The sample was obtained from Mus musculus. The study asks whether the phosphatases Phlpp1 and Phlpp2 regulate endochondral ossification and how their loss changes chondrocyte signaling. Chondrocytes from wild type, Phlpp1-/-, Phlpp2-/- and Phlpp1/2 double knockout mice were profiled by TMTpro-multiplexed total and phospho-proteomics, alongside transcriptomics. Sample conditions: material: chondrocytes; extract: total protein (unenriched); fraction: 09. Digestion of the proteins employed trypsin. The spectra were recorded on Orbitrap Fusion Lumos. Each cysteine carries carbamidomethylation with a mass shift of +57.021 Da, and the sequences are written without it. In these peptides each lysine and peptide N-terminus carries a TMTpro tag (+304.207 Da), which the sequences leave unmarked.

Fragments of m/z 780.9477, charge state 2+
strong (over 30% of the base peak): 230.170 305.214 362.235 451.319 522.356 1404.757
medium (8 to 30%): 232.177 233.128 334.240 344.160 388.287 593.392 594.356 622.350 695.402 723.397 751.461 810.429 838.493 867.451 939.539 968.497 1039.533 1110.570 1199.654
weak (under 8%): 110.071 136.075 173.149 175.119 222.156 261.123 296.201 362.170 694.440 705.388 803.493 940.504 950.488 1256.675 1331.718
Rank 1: GPYTSGTAAK
Confidence: 0.99
Modified residues: only the fixed ones; Elemental formula: C57[13C]14H115N13[15N]4O21; Theoretical neutral mass: 1559.8805 Da; Mass error: +0.3 ppm; Backbone bonds with an ion: 8 of 9; Protein match: Afadin (Afdn, Q9QZQ1); Position in protein: 1187-1196; Species: Mus musculus
Assigned peaks:
mz,ion
451.319,y1+
522.356,y2+
593.392,y3+
694.440,y4+
751.461,y5+
838.493,y6+
939.539,y7+
1199.654,y9+
362.235,b1+
622.350,b3+
723.397,b4+
810.429,b5+
867.451,b6+
968.497,b7+
1039.533,b8+
1110.570,b9+
705.388,b4-H2O+
950.488,b7-H2O+
334.240,a1+
594.356,a3+
695.402,a4+
940.504,a7+
233.128,PY-CO internal
261.123,PY internal
344.160,PYT-H2O internal
362.170,PYT internal
136.075,imm. Y
305.214,cleaved tag